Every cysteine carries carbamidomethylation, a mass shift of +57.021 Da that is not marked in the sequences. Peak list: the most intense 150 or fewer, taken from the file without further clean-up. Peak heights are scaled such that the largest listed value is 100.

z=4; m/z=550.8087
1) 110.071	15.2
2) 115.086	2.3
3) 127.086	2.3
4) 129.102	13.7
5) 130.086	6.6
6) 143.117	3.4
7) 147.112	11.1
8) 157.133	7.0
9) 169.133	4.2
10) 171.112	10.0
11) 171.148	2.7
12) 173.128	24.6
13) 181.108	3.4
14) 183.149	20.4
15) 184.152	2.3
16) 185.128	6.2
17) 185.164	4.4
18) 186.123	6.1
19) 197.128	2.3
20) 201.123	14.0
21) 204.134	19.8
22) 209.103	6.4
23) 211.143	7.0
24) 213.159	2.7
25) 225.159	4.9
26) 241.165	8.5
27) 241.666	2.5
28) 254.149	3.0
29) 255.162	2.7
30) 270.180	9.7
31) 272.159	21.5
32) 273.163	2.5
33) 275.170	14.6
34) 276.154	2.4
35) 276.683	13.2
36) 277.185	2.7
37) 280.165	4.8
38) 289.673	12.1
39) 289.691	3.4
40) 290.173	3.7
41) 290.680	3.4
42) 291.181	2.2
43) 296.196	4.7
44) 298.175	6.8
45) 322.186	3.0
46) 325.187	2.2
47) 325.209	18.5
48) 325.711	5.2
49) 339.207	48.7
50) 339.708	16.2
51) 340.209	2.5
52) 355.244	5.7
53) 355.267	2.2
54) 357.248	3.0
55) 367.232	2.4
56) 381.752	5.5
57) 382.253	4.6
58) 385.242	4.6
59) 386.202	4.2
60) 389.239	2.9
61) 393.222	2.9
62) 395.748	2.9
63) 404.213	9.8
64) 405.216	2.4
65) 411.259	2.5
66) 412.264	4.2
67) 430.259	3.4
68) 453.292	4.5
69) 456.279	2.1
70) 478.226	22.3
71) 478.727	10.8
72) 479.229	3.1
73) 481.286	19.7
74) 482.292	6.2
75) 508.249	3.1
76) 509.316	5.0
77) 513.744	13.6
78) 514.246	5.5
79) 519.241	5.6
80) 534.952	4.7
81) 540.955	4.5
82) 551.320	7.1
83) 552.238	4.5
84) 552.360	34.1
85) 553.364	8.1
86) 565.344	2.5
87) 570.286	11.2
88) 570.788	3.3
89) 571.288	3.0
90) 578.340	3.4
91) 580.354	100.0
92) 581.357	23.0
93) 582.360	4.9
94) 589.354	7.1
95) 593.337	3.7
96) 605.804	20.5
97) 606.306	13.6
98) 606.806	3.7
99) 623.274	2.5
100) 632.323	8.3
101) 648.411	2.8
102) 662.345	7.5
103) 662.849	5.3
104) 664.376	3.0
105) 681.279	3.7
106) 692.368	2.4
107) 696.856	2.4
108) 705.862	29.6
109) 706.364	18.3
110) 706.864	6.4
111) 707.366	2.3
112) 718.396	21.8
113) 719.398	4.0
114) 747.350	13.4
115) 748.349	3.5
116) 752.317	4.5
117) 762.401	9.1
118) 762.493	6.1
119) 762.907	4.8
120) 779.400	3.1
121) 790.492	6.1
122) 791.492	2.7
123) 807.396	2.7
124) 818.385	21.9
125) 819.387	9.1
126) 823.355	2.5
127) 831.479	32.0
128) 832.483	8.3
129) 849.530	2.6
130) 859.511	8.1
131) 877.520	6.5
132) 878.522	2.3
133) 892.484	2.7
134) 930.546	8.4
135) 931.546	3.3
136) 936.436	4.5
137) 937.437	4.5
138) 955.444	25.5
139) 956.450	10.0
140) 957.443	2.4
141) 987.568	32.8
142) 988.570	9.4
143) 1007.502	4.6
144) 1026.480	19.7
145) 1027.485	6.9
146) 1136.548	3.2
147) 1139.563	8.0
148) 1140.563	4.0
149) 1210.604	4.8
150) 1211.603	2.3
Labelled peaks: 147.112 [y1] | 204.134 [y2] | 275.170 [y3] | 404.213 [y4] | 519.241 [y5] | 632.323 [y6] | 747.350 [y7] | 818.385 [y8] | 955.444 [y9] | 478.226 [y9^2] | 1026.480 [y10] | 513.744 [y10^2] | 1139.563 [y11] | 570.286 [y11^2] | 1210.604 [y12] | 605.804 [y12^2] | 662.345 [y13^2] | 705.862 [y14^2] | 762.401 [y15^2] | 540.955 [y16^3] | 355.244 [b3] | 412.264 [b4] | 509.316 [b5] | 255.162 [b5^2] | 580.354 [b6] | 290.680 [b6^2] | 339.207 [b7^2] | 790.492 [b8] | 395.748 [b8^2] | 877.520 [b9] | 129.102 [y1-18] | 130.086 [y1-17] | 186.123 [y2-18] | 386.202 [y4-18] | 937.437 [y9-18] | 696.856 [y14-18^2] | 859.511 [b9-18] | 430.259 [b9-18^2] | 171.148 [a2] | 552.360 [a6] | 762.493 [a8] | 849.530 [a9] | 157.133 [internal LA-28] | 173.128 [internal LS-28] | 181.108 [internal AH-28] | 183.149 [internal PL-28] | 185.128 [internal LA] | 201.123 [internal LS] | 209.103 [internal AH] | 211.143 [internal PL] | 254.149 [internal SLA-18] | 272.159 [internal SLA] | 280.165 [internal PLS-18] | 298.175 [internal PLS] | 322.186 [internal LAH] | 385.242 [internal LSLA] | 393.222 [internal ALAH] | 411.259 [internal PLSL] | 482.292 [internal PLSLA] | 110.071 [imm. H] | 184.152 [internal PL-28 isotope] | 273.163 [internal SLA isotope] | 291.181 [b6^2 isotope] | 339.708 [b7^2 isotope] | 340.209 [b7^2 2nd isotope] | 405.216 [y4 isotope] | 478.727 [y9^2 isotope] | 479.229 [y9^2 2nd isotope] | 514.246 [y10^2 isotope] | 553.364 [a6 isotope] | 570.788 [y11^2 isotope] | 571.288 [y11^2 2nd isotope] | 581.357 [b6 isotope] | 582.360 [b6 2nd isotope] | 606.306 [y12^2 isotope] | 606.806 [y12^2 2nd isotope] | 662.849 [y13^2 isotope] | 706.364 [y14^2 isotope] | 706.864 [y14^2 2nd isotope] | 707.366 [y14^2 3rd isotope] | 748.349 [y7 isotope] | 762.907 [y15^2 isotope] | 791.492 [b8 isotope] | 819.387 [y8 isotope] | 878.522 [b9 isotope] | 956.450 [y9 isotope] | 1027.485 [y10 isotope] | 1140.563 [y11 isotope] | 1211.603 [y12 isotope]
Peptide call: VVRGPAPLSLALAHADIDEAGK
P(correct): 0.99
Modified residues: none
Share of listed intensity explained: 71%
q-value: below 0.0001
Neutral mass: 2199.206 Da
Probably co-isolated: IGVIESLLEK (2+, m/z 550.83): 171.112 [b2] | 270.180 [b3] | 276.154 [y2] | 389.239 [y3] | 589.354 [y5] | 718.396 [y6] | 831.479 [y7] | 930.546 [y8] | 987.568 [y9]

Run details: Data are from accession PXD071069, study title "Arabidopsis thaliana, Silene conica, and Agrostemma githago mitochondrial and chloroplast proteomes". Recorded for this sample: organism: Arabidopsis thaliana; strain: Col-0; material: purified chloroplasts from rosette leaves; time: about 9 weeks after sowing; medium: potting mix, short day (10 h light); extract: PreOmics iST lysis, S-trap tryptic digest. The proteins had been digested by trypsin. Instrument and fragmentation method: Q Exactive HF, HCD.